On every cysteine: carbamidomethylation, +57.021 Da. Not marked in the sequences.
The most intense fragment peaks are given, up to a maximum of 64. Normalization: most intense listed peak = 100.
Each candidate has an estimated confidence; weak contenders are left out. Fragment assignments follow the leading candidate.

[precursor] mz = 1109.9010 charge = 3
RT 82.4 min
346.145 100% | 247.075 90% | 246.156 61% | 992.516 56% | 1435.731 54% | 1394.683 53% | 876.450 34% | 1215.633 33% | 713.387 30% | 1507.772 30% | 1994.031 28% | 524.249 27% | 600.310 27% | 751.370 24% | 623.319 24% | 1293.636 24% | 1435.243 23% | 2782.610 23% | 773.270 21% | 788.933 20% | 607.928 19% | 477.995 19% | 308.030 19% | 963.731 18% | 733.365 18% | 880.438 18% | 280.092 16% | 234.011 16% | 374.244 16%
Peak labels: {"y(2) +AR": 246.156, "y(4) +YD": 524.249, "y(5) +V": 623.319, "y(6) +Q": 751.370, "y(8) +IQ": 992.516, "y(11) +SDV": 1293.636, "y(12) +T": 1394.683, "y(13) +I": 1507.772, "y(17)": 1994.031, "y(24)^2": 1435.243, "b(2) +DM": 247.075, "b(3) +V": 346.145, "y(6)-H2O": 733.365, "int(LFI)": 374.244, "int(PPLYEI)": 713.387}
Sequences that fit: {"DMVLPPLYEIYPELFITSDVIQQVYDAR": "90%"}
Modifications: none
Theoretical neutral mass: 3326.6785 Da
Precursor error: +0.8 ppm
Cleavages seen: 12 of 27
Observed mass: 3326.681 Da

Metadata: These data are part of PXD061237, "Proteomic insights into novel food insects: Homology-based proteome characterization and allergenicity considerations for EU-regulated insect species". Protease: trypsin. The data come from Q Exactive HF.